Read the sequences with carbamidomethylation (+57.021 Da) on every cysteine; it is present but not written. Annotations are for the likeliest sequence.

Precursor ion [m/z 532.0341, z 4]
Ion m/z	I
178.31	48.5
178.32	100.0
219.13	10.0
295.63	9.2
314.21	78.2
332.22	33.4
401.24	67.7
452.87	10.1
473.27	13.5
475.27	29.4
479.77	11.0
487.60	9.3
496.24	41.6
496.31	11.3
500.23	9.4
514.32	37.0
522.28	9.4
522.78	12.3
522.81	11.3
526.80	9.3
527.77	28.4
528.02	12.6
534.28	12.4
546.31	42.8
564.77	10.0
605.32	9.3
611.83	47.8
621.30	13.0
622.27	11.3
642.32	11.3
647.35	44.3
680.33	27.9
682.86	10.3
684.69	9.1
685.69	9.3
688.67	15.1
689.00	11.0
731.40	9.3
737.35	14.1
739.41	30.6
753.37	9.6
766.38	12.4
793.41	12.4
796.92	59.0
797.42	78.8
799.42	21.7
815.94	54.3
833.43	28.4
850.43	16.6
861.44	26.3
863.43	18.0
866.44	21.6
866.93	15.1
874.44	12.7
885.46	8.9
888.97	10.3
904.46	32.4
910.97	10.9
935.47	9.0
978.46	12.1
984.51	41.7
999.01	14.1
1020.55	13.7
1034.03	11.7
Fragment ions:
- z4, 534.28
- z7, 833.43
- z8, 904.46
- z15++, 815.94
- b14+++, 487.60
- c4, 496.24
- c10++, 546.31
- c11++, 611.83
- c12++, 647.35
- c13++, 682.86
- c14++, 739.41
- c15++, 796.92
- c16++, 861.44
- c17++, 910.97
- c18++, 984.51
- precursor-NH3++++, 527.77
- precursor-NH3++++ 13C, 528.02
- c15++ 13C, 797.42
Shortlist:
- HFGHAVISKPMAAIDEVFR - probable, 90%
Mods: none
Calculated monoisotopic mass: 2124.0939 Da
Precursor error: +6.3 ppm
Share of listed intensity explained: 41%
Bond coverage: 10 of 18
Neutral mass: 2124.107 Da
Stretches of unproven order: H1-H4, A5-P10

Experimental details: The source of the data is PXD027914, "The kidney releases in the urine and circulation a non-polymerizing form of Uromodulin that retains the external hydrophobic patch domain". Conditions of this sample: organism: Homo sapiens; method: Orbitrap Fusion Lumos, trypsin digest, EThcD. The protease used was trypsin. Acquired with EThcD fragmentation.